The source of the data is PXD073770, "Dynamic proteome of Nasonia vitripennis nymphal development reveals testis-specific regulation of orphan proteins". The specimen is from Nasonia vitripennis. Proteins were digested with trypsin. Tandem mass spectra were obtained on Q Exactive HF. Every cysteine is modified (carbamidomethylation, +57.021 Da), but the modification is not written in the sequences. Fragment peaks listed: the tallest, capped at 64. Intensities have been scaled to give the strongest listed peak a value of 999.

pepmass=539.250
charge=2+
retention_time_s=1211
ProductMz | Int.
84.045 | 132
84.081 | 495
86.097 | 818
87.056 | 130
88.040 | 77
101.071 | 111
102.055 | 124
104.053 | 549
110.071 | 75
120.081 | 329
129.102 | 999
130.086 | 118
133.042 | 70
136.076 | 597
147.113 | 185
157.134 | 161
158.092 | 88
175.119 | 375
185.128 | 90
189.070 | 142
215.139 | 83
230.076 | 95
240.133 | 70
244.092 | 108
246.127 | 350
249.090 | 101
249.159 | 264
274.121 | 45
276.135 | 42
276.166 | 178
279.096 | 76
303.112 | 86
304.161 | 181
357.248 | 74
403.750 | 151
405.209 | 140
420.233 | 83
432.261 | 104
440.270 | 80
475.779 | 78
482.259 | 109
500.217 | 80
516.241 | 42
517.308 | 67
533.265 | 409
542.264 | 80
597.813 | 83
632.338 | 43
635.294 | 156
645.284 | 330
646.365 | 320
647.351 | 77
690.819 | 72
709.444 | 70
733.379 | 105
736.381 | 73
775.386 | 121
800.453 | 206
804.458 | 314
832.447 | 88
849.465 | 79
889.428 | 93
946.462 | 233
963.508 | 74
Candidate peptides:
- MGNEIQETR - fairly high, 90%
Formula: C42H72N14O17S; Theoretical neutral mass: 1076.4921 Da; Explained intensity: 33%; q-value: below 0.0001
Matched peaks: {"84.045": "E-H2O immonium", "86.097": "L/I immonium", "87.056": "N immonium", "101.071": "Q immonium", "102.055": "E immonium", "104.053": "M immonium", "158.092": "y(1)-NH3", "175.119": "y(1)", "189.070": "b(2)", "276.166": "y(2)", "303.112": "b(3)", "405.209": "y(3)", "516.241": "y(4)-NH3", "533.265": "y(4)", "775.386": "y(6)", "889.428": "y(7)", "946.462": "y(8)"}